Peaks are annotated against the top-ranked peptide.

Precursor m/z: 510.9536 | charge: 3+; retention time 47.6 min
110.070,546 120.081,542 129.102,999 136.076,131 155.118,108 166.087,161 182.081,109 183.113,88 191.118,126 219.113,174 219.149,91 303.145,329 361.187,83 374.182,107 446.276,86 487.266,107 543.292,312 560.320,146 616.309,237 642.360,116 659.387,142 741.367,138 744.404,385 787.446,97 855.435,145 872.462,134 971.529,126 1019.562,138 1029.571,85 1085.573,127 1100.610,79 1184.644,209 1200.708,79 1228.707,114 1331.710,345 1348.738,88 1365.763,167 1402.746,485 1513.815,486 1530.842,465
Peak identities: [(166.087, "y1 +F"), (303.145, "y2 +H"), (374.182, "y3 +A"), (487.266, "y4 +L"), (616.309, "y5 +E"), (744.404, "y6 +K"), (872.462, "y7 +Q"), (971.529, "y8 +V"), (1085.573, "y9 +N"), (543.292, "y9^2"), (1184.644, "y10 +V"), (1331.710, "y11 +F"), (1402.746, "y12 +A"), (446.276, "b4"), (560.320, "b5 +N"), (659.387, "b6 +V"), (787.446, "b7 +Q"), (1228.707, "b11"), (1365.763, "b12 +H"), (855.435, "y7-NH3"), (183.113, "b2-NH3"), (642.360, "b6-NH3"), (1348.738, "b12-NH3"), (1200.708, "a11"), (1530.842, "prec"), (191.118, "int. AF-CO"), (219.113, "int. AF"), (361.187, "int. FVN"), (110.070, "immonium H"), (120.081, "immonium F")]
Interpretation: KAFVNVQKELAHF
Chance of being right: 99%
Modified residues: none
Calculated mass: 1529.8354 Da
Error: +2.3 ppm
Intensity explained: 73%
Bond coverage: 12 of 12
From protein: Ribosomal biogenesis factor (RBIS, Q8N0T1)
Protein positions: 52-64
Species: Homo sapiens
Precursor neutral mass: 1529.839 Da

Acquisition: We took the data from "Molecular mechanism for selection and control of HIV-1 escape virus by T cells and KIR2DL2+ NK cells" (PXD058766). The study covers Homo sapiens and Human immunodeficiency virus 1. Recorded for this sample: strain: CD4.221-C*12:02; material: B lymphoblastoid cells; treatment: HIV-1 NL4-3 PolV472A infection; genotype: virus Pol V472A mutant; time: 3 days post infection; extract: HLA class I peptides (W6/32 immunoprecipitation); fraction: odd fraction pool. Protease: none. Spectra from Q Exactive HF.